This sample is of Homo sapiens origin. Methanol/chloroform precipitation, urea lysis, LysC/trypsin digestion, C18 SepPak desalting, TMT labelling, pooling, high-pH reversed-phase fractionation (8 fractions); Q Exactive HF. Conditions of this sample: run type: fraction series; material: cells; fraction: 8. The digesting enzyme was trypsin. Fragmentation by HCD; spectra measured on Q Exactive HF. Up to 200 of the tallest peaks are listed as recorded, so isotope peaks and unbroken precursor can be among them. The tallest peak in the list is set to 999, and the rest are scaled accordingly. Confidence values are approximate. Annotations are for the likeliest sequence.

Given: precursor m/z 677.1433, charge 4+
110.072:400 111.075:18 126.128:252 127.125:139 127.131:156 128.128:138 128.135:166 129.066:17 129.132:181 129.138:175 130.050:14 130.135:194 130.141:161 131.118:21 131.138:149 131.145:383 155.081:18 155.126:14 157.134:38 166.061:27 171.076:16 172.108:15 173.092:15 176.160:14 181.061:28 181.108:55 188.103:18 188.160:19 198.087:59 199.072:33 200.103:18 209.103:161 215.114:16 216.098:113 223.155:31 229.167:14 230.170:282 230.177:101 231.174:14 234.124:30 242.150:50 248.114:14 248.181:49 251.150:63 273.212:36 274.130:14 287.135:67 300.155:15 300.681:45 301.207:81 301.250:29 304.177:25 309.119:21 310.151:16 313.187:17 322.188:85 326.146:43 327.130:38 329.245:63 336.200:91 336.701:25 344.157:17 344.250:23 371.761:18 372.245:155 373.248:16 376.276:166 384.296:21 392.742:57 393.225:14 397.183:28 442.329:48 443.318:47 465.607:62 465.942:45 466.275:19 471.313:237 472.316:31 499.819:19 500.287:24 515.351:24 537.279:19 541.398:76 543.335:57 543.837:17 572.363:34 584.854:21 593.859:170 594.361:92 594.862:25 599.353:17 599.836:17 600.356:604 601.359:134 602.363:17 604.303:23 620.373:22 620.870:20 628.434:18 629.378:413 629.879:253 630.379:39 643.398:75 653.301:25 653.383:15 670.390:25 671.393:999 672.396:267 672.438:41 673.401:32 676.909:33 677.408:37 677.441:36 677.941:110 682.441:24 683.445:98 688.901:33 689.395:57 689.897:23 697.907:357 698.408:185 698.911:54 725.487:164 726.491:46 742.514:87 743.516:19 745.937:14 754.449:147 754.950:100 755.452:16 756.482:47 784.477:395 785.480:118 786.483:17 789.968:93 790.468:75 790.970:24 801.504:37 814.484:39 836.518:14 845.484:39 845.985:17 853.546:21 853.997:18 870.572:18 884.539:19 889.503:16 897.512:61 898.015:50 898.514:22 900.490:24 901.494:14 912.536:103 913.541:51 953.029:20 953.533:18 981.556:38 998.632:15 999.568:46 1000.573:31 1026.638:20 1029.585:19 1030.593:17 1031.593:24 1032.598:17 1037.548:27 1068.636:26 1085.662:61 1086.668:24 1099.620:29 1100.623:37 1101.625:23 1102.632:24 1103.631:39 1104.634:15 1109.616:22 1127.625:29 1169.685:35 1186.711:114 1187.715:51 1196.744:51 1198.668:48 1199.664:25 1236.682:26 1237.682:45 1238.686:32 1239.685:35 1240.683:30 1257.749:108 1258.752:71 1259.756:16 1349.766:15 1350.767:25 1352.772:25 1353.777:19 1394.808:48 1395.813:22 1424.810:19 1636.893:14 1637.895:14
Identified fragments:
376.276  y1
742.514  y4
371.761  y4(2+)
870.572  y5
998.632  y6
499.819  y6(2+)
1085.662  y7
543.335  y7(2+)
1186.711  y8
593.859  y8(2+)
1257.749  y9
629.378  y9(2+)
1394.808  y10
697.907  y10(2+)
465.607  y10(3+)
754.449  y11(2+)
789.968  y12(2+)
853.997  y13(2+)
897.512  y14(2+)
301.207  b1
372.245  b2
471.313  b3
600.356  b4
671.393  b5
784.477  b6
912.536  b7
999.568  b8
1127.625  b9
1198.668  b10
515.351  y2-17
628.434  y3-17
725.487  y4-17
853.546  y5-17
1068.636  y7-17
1169.685  y8-17
584.854  y8-18(2+)
620.373  y9-18(2+)
688.901  y10-18(2+)
689.395  y10-17(2+)
745.937  y11-17(2+)
845.484  y13-17(2+)
953.029  y15-17(2+)
653.383  b5-18
981.556  b8-18
1109.616  b9-18
273.212  a1
344.250  a2
443.318  a3
572.363  a4
643.398  a5
756.482  a6
884.539  a7
155.081  internal AT-18
172.108  internal QA-28
173.092  internal AT
181.108  internal HA-28
188.103  internal QS-28
198.087  internal QS-18
200.103  internal QA
209.103  internal HA
216.098  internal QS
223.155  internal LH-28
242.150  internal LQ
251.150  internal LH
287.135  internal SQA
300.155  internal AVE
310.151  internal HAT
313.187  internal ALQ
322.188  internal ALH
326.146  internal QSQ-18
344.157  internal QSQ
393.225  internal ALHA
397.183  internal HATS
110.072  imm H
230.170  intact tag
126.128  reporter ion
127.125  reporter ion
127.131  reporter ion
128.128  reporter ion
128.135  reporter ion
129.132  reporter ion
129.138  reporter ion
130.135  reporter ion
130.141  reporter ion
131.138  reporter ion
131.145  reporter ion
111.075  imm H 13C
231.174  intact tag 13C
373.248  b2 13C
465.942  y10(3+) 13C
466.275  y10(3+) 13C2
472.316  b3 13C
543.837  y7(2+) 13C
594.361  y8(2+) 13C
594.862  y8(2+) 13C2
601.359  b4 13C
602.363  b4 13C2
620.870  y9-18(2+) 13C
629.879  y9(2+) 13C
630.379  y9(2+) 13C2
672.396  b5 13C
673.401  b5 13C2
689.897  y10-17(2+) 13C
698.408  y10(2+) 13C
698.911  y10(2+) 13C2
726.491  y4-17 13C
743.516  y4 13C
754.950  y11(2+) 13C
755.452  y11(2+) 13C2
785.480  b6 13C
786.483  b6 13C2
790.468  y12(2+) 13C
790.970  y12(2+) 13C2
845.985  y13-17(2+) 13C
898.015  y14(2+) 13C
898.514  y14(2+) 13C2
913.541  b7 13C
953.533  y15-17(2+) 13C
1000.573  b8 13C
1086.668  y7 13C
1187.715  y8 13C
1199.664  b10 13C
1258.752  y9 13C
1259.756  y9 13C2
1395.813  y10 13C
Plausible peptides:
  [TMT6plex]-AAVEALQSQALHATSQQPLRK[TMT6plex] [99%]
Mods: a TMT 6/10/11-plex tag on the N-terminus and a TMT 6/10/11-plex tag on K21; Chemical formula: C112[13C]8H203N33[15N]2O35; Mass error: +1.9 ppm; Matched intensity: 83%; Bond coverage: 18 of 20; From protein: Septin-8 (SEPTIN8, Q92599); Residues: 403-423; Protein's organism: Homo sapiens